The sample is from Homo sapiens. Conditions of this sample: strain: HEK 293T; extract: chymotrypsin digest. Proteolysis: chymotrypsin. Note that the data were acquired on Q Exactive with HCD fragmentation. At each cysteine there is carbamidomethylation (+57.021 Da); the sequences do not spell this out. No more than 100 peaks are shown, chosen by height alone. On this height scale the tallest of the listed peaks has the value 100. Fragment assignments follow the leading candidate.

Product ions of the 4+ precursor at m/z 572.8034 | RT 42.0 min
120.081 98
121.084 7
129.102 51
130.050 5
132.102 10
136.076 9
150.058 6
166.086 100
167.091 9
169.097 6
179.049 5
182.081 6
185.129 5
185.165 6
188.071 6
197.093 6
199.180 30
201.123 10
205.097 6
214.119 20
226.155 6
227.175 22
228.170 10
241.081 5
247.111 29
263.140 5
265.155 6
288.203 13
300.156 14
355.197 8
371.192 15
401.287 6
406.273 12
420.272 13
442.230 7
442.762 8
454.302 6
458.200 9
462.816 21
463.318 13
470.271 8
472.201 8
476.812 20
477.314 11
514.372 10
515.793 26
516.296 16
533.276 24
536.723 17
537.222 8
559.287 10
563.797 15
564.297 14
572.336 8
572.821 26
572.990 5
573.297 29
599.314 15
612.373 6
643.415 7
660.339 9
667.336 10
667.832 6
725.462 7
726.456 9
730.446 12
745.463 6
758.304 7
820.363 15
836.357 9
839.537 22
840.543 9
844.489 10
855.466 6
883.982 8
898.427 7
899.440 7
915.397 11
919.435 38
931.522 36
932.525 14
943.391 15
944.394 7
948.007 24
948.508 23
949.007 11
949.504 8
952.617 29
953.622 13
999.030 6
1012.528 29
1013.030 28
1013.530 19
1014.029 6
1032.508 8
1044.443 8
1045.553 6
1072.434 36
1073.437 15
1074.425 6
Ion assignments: 120.081 is immonium F | 121.084 is immonium F isotope | 166.086 is y1 | 167.091 is y1 isotope | 228.170 is b2 | 265.155 is y2 | 371.192 is int. QEI | 420.272 is b7++ | 476.812 is b8++ | 477.314 is b8++ isotope | 726.456 is b6 | 839.537 is b7 | 840.543 is b7 isotope | 855.466 is b14++ | 883.982 is b15++ | 948.007 is b16++ | 948.508 is b16++ isotope | 949.007 is b16++ 2nd isotope | 949.504 is b16++ 3rd isotope | 952.617 is b8 | 953.622 is b8 isotope | 1012.528 is b17++ | 1013.030 is b17++ isotope | 1013.530 is b17++ 2nd isotope | 1014.029 is b17++ 3rd isotope
Interpretation: VKIKQEILPEERMN[Deamidated]GQEVF
Estimated confidence: 0.90
Formula: C101H166N26O32S | Calculated mass: 2287.1882 Da | Intensity explained: 36% | Cleavages seen: 9 of 18 | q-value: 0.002 | Neutral mass: 2287.184 Da | Stretches of unproven order: V1-K2, I3-E6, P9-N14